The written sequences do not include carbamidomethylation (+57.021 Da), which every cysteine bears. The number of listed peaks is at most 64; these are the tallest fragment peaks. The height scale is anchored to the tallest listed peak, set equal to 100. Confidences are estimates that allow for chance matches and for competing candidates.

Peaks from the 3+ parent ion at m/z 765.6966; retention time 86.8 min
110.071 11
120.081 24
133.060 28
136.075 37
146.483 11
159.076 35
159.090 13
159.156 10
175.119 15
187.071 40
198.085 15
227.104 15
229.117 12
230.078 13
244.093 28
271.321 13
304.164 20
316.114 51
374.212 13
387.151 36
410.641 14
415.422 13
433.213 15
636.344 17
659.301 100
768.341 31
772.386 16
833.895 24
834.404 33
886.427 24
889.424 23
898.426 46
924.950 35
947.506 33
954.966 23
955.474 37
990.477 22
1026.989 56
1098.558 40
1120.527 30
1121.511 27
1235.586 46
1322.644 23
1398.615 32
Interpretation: DAEAIEGTWSHGLEYYVAQR
ID confidence: 0.99
Modifications: none
Elemental formula: C102H147N27O34
Share of listed intensity explained: 45%
Backbone bonds with an ion: 10 of 19
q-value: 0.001
Order not shown by the fragments: D1-A2, G7-W9, S10-H11, G12-Y15, Y16-V17, A18-Q19
Ion assignments:
mz,ion
175.119,y1
374.212,y3
636.344,y5
1098.558,y9
1322.644,y11
833.895,y14^2
898.426,y15^2
954.966,y16^2
990.477,y17^2
187.071,b2
316.114,b3
387.151,b4
889.424,y15-18^2
159.076,a2
110.071,Imm-H
136.075,Imm-Y
159.090,Imm-W
834.404,y14^2 iso1
955.474,y16^2 iso1
Likely co-fragmented peptide: NQGFLSIHYDYANLPEEER, charge 3, m/z 765.70; its peaks: y2 304.164, y5 659.301, y6 772.386, y7 886.427, y9 1120.527, y11 1398.615

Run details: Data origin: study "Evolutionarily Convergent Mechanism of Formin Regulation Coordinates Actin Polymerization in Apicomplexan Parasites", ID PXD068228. Sample species: Toxoplasma gondii ME49. Sample details: strain: ME49; extract: in-gel tryptic digest. Protease used: trypsin. What were the spectra measured on? Orbitrap Eclipse.